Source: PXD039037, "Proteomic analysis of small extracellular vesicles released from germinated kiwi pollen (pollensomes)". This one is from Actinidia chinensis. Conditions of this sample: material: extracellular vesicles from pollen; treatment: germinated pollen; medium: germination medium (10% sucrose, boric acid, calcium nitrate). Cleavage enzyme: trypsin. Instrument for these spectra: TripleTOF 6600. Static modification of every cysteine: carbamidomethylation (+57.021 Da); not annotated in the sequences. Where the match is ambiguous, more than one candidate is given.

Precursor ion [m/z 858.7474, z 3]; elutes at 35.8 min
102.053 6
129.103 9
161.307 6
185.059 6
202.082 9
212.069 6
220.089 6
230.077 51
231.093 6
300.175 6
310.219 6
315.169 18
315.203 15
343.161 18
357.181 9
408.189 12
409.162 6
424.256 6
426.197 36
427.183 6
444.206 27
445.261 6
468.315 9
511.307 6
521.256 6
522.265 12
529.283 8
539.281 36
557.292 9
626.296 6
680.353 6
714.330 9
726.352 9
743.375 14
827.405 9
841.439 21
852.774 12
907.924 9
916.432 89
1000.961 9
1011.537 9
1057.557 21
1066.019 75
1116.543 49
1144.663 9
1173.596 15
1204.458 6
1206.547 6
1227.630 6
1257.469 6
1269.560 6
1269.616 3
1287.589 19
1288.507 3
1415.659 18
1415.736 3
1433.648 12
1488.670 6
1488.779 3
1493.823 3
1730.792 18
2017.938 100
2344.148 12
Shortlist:
1. DNLTLWTSDLQDDGADEIKEAPK (90%)
PTMs: none | Elemental formula: C110H172N28O43 | Calculated mass: 2573.2133 Da | Mass error: +2.7 ppm | Share of listed intensity explained: 72% | Bond coverage: 10 of 22 | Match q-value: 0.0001 | From protein: 14-3-3-like protein (CEY00_Acc23928, A0A2R6Q0C1) | Residues: 233-255 | Organism: Actinidia chinensis | Neutral mass: 2573.220 Da | Stretches of unproven order: D1-N2, S8-L10, G14-E20, A21-K23
Fragment matches: y1-H2O+ 129.103, a2+ 202.082, b2-H2O+ 212.069, b2+ 230.077, a3+ 315.169, y3+ 315.203, b3+ 343.161, b4-H2O+ 426.197, b4-NH3+ 427.183, b4+ 444.206, y10++ 529.283, b5-H2O+ 539.281, b5+ 557.292, b6-NH3+ 726.352, b6+ 743.375, b7-NH3+ 827.405, y17-NH3++ 907.924, y17++ 916.432, y18-NH3++ 1000.961, y10+ 1057.557, y19++ 1066.019, y20++ 1116.543, b11-H2O+ 1269.616, y12+ 1287.589, y13+ 1415.659, y16+ 1730.792, y18+ 2017.938